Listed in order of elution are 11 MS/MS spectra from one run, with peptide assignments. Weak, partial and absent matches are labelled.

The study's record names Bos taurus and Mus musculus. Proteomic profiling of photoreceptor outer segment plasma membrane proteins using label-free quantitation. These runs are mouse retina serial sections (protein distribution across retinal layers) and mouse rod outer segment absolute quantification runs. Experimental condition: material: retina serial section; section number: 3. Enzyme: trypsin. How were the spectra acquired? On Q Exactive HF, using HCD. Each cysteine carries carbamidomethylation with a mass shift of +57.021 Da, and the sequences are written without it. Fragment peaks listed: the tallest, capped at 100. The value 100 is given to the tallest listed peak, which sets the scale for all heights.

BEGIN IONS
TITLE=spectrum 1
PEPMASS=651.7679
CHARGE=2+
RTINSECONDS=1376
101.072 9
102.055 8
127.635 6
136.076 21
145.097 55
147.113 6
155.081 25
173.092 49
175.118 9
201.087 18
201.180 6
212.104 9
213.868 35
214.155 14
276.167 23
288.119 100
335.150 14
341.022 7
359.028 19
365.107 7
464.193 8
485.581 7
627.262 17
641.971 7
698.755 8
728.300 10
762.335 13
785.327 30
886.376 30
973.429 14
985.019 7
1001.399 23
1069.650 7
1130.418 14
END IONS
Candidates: {"TAEDTGTYECR": "99%"}
Peak labels: a2 (145.10); b2 (173.09); y6 (785.33); y7 (886.38); b2-H2O (155.08); y8 (1001.40); immonium Y (136.08); internal AE (201.09); y4 (627.26); y2 (335.15); y5 (728.30); y1 (175.12); y3 (464.19); immonium E (102.06)

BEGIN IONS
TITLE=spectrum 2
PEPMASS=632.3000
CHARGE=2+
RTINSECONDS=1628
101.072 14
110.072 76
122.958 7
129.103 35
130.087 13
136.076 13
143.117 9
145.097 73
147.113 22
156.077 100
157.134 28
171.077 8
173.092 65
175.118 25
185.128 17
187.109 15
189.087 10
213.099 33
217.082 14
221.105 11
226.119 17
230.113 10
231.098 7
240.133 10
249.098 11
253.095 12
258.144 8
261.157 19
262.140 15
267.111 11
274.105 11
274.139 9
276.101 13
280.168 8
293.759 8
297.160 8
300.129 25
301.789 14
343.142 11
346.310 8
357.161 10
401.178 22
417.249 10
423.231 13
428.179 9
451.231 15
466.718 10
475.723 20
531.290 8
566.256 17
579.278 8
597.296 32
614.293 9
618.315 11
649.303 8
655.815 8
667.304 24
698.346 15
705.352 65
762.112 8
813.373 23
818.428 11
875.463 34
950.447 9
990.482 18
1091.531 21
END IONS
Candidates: {"ALEHDTPVTSGH": "99%"}
Peak labels: y1 (156.08); immonium H (110.07); y2 (213.10); y6 (597.30); a2 (157.13); y3 (300.13); b6 (667.30); y8 (813.37); y4 (401.18); y9^2+ (475.72); b2 (185.13); b5 (566.26); y7 (698.35); b4 (451.23); a4 (423.23); y9-H2O^2+ (466.72)

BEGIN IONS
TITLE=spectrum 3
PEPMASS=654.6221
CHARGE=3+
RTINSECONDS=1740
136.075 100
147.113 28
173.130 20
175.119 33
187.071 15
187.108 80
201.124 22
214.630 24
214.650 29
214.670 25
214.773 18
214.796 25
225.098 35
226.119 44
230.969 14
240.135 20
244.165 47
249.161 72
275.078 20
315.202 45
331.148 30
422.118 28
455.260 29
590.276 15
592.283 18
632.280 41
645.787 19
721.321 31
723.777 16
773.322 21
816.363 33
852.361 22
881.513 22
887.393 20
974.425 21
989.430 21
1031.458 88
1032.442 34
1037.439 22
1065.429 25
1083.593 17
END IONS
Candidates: {"KEGTPEDSQHMEGICSR at M+1": "90%"}
Peak labels: y1 (175.12); y6 (721.32); y7 (852.36); y8 (989.43); y13^2+ (773.32); b2-H2O (240.14); y5 (592.28)

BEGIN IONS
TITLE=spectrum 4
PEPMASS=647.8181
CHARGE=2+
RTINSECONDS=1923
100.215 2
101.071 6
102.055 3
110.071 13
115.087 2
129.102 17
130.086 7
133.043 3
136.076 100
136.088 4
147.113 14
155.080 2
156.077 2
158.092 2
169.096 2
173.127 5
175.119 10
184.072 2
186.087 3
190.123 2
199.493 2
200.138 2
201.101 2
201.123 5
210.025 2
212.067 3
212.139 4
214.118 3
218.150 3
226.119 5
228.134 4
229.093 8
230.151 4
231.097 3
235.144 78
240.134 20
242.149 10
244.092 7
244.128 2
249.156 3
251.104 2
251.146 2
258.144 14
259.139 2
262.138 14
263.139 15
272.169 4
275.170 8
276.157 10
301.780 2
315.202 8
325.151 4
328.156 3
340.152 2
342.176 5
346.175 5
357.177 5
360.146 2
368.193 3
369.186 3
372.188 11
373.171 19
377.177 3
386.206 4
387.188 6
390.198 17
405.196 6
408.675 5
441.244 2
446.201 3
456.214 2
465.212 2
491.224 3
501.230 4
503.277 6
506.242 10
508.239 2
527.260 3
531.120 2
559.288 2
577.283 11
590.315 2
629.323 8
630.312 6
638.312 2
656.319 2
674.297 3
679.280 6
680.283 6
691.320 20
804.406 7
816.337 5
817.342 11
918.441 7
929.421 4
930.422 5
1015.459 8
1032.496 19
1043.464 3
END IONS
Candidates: {"YVNNLNATEEK": "99%"}
Peak labels: immonium Y (136.08); a2 (235.14); y6 (691.32); y9 (1032.50); y1-H2O (129.10); b2 (263.14); y1 (147.11); y2-H2O (258.14); y5 (577.28); y2 (276.16); y4 (506.24); y9-NH3 (1015.46); internal NN (229.09); y7 (804.41); y1-NH3 (130.09); y8 (918.44); y3-H2O (387.19); y3 (405.20); internal NNL (342.18); internal NL (228.13); internal TE (231.10); y6-NH3 (674.30); immonium E (102.06); b3 (377.18); internal NA (186.09); internal VN (214.12); b4 (491.22); y9-NH3^2+ (508.24); internal NL-CO (200.14); internal NA-CO (158.09); internal VNNL (441.24)

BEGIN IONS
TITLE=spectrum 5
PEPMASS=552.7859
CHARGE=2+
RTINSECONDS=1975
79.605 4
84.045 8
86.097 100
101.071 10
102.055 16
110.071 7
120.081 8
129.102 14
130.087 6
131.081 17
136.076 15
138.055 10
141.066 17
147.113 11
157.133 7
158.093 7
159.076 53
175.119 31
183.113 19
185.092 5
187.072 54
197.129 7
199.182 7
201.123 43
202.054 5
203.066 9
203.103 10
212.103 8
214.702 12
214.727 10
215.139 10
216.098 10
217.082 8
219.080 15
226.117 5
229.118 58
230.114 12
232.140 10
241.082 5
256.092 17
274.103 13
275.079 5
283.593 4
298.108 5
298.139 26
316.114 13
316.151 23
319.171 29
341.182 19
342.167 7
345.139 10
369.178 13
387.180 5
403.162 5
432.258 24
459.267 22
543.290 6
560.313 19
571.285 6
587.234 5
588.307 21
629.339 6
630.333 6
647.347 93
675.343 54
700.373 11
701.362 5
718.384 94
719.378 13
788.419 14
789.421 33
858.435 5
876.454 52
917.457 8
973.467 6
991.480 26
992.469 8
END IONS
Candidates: {"LDSAASQLSGR": "99%"}
Peak labels: immonium L/I (86.10); y7 (718.38); y6 (647.35); b2 (229.12); internal SA (159.08); y9 (876.45); a2 (201.12); y8 (789.42); y1 (175.12); y3 (319.17); y10 (991.48); b3-H2O (298.14); y4 (432.26); b3 (316.15); y5 (560.31); internal SA-H2O (141.07); internal DSA-H2O (256.09); internal SA-CO (131.08); b4-H2O (369.18); internal DSA (274.10); internal SAA (230.11); y7-H2O (700.37); internal SQ (216.10); y2 (232.14); internal DSAA (345.14); immonium Q (101.07); internal DS (203.07); internal SAA-H2O (212.10); immonium Q-NH3 (84.05); y1-NH3 (158.09); y10-H2O (973.47); y5-NH3 (543.29); y6-H2O (629.34); y7-NH3 (701.36); y9-H2O (858.44)

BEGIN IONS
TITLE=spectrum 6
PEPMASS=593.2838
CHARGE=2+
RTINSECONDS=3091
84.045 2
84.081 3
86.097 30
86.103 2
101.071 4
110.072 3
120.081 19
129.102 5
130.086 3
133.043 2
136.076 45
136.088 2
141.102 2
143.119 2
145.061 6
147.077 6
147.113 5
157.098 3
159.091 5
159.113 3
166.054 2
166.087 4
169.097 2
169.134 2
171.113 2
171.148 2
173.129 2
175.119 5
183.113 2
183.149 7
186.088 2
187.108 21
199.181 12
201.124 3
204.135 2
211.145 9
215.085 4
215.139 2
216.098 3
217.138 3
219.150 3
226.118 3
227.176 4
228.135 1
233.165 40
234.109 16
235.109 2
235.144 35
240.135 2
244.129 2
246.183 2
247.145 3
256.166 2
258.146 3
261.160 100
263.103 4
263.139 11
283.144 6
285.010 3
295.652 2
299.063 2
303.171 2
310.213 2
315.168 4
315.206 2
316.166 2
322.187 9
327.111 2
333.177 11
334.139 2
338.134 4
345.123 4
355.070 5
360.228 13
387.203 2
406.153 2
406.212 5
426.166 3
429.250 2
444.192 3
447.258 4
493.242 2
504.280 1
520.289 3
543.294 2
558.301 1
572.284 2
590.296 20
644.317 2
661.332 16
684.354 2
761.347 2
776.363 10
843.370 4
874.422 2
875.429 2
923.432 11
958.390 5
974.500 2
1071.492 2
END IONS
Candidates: {"VYFDAPSCVK": "99%"}
Peak labels: immonium Y (136.08); a2 (235.14); y5 (590.30); immonium F (120.08); y6 (661.33); y8 (923.43); b2 (263.14); y7 (776.36); y1-H2O (129.10); y1 (147.11); y3 (406.21); internal PSC (345.12); internal YFD (426.17); internal PSCV (444.19); immonium K-NH3 (84.08); y1-NH3 (130.09); y4 (493.24); internal PSC-H2O (327.11); internal FDA (334.14); y6-NH3 (644.32); immonium C(cam) (133.04); y5-H2O (572.28); y5^2+ (295.65); y2 (246.18)

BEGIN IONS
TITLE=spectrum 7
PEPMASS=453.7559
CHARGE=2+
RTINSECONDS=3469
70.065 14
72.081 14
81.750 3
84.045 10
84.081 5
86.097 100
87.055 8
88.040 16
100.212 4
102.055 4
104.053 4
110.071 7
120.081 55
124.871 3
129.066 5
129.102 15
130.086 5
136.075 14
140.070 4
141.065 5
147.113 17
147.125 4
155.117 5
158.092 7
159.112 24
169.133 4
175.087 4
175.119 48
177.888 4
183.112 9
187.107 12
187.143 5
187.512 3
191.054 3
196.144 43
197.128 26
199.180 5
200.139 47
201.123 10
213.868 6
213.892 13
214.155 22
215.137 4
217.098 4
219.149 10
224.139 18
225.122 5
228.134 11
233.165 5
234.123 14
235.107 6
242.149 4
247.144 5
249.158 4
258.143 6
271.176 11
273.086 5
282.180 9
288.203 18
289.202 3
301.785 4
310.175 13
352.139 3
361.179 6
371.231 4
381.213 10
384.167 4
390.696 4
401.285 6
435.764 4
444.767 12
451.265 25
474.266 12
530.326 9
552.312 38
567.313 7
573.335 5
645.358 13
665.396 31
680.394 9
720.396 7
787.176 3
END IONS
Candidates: {"SVFVLGER": "70%", "none of these": "30%"}
Peak labels: immonium L/I (86.10); immonium F (120.08); y1 (175.12); a2 (159.11); immonium V (72.08); y4 (474.27); b2 (187.11); immonium E-H2O (84.05); y6 (720.40); y1-NH3 (158.09); y3 (361.18); y5 (573.34); immonium E (102.06)

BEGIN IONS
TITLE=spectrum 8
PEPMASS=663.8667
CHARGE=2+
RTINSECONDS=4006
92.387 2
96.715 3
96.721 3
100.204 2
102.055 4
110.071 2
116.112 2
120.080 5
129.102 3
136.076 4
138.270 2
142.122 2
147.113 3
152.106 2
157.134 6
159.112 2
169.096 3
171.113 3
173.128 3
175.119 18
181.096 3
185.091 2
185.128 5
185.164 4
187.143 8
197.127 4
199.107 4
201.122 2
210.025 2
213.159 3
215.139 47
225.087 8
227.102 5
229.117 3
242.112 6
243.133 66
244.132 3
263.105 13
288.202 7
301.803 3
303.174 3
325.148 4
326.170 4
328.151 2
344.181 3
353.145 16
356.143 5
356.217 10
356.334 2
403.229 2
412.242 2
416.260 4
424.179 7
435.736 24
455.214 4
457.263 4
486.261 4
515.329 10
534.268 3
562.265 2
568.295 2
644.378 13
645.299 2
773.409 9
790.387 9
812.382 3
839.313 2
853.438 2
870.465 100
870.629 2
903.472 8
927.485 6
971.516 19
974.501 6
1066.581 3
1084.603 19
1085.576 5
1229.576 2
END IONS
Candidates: {"LELTPEEVIQR": "99%"}
Peak labels: y7 (870.47); b2 (243.13); a2 (215.14); y7^2+ (435.74); y9 (1084.60); y8 (971.52); y1 (175.12); y5 (644.38); y4 (515.33); b3 (356.22); y6 (773.41); internal PE (227.10); internal PEE (356.14); b4 (457.26); internal ELT-H2O (326.17); y3 (416.26); y8^2+ (486.26); internal VI-CO (185.16); internal TP (199.11); immonium E (102.06); internal PEEV (455.21); internal ELT (344.18); y2 (303.17); internal EV (229.12); internal VI (213.16); internal TP-H2O (181.10); internal TP-CO (171.11); y9-H2O (1066.58); internal EV-CO (201.12); y7-NH3 (853.44); internal TPE (328.15); internal PEEVI (568.30)

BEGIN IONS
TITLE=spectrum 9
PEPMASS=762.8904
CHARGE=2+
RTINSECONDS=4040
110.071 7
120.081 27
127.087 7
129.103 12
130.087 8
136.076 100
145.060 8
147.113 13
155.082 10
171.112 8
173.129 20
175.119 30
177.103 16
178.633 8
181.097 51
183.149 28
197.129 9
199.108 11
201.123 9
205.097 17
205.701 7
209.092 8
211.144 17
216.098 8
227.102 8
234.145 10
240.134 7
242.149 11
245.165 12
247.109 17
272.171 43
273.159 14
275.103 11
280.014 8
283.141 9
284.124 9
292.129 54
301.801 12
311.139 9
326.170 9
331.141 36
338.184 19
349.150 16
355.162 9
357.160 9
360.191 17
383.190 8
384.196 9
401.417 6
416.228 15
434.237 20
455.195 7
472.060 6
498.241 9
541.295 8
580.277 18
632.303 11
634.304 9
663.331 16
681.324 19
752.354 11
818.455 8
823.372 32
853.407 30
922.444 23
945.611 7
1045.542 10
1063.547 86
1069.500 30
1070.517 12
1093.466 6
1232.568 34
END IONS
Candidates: {"GFSGIPITATGTMGSK": "99%"}
Peak labels: y11 (1063.55); b3 (292.13); b4-H2O (331.14); y9 (853.41); immonium F (120.08); y7 (681.32); y6 (580.28); b2 (205.10); a2 (177.10); b4 (349.15); y3-H2O (273.16); y1 (147.11); y1-H2O (129.10); y8 (752.35); y11-H2O (1045.54); y2 (234.15); y1-NH3 (130.09); internal PITATG (541.30)

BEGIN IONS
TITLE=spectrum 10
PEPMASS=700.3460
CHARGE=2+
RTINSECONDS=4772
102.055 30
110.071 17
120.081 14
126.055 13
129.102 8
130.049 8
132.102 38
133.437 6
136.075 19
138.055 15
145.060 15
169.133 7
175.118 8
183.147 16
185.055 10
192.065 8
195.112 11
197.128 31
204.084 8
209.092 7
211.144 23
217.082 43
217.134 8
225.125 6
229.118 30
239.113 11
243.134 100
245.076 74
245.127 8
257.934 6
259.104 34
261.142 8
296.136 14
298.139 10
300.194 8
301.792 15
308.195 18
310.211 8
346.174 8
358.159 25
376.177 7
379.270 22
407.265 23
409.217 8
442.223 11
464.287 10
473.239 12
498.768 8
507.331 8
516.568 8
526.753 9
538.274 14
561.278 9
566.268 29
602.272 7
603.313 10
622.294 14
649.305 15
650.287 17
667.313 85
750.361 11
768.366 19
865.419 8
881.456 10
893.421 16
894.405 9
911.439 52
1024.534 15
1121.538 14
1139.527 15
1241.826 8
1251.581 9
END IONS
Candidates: {"SGNLGHTPFLDEL": "99%"}
Peak labels: y2-H2O (243.13); b7 (667.31); internal DE (245.08); b9 (911.44); internal DE-CO (217.08); y1 (132.10); b3 (259.10); immonium E (102.06); internal LD (229.12); b6 (566.27); y3-H2O (358.16); b7-NH3 (650.29); immonium H (110.07); b9-H2O (893.42); b10 (1024.53); b7-H2O (649.31); b2 (145.06); b11 (1139.53); immonium F (120.08); b11-H2O (1121.54); a6 (538.27); internal GHT (296.14); internal PFLD (473.24); internal HT (239.11); b9-NH3 (894.41); b11-H2O^2+ (561.28); b12-NH3 (1251.58); internal TPF (346.17); internal PF-CO (217.13); y2 (261.14); internal PF (245.13); internal LGHT (409.22); y3 (376.18)

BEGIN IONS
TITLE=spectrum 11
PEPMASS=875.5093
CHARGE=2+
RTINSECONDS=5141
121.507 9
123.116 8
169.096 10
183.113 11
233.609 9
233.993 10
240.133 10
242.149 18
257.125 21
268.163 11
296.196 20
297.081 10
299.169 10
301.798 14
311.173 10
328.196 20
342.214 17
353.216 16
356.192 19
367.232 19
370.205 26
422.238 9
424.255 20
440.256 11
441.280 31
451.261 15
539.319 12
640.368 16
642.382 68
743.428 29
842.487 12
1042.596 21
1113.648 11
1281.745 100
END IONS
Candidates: {"GALAGVPAASLVTPADVIK": "90%"}
Peak labels: y13 (1281.75); y6 (642.38); y7 (743.43); b5 (370.21); y10 (1042.60); b3 (242.15); a5 (342.21); b6-H2O (451.26); y8 (842.49); internal PAASLV (539.32); internal VPA (268.16); y11 (1113.65); internal PA (169.10); internal PAA (240.13)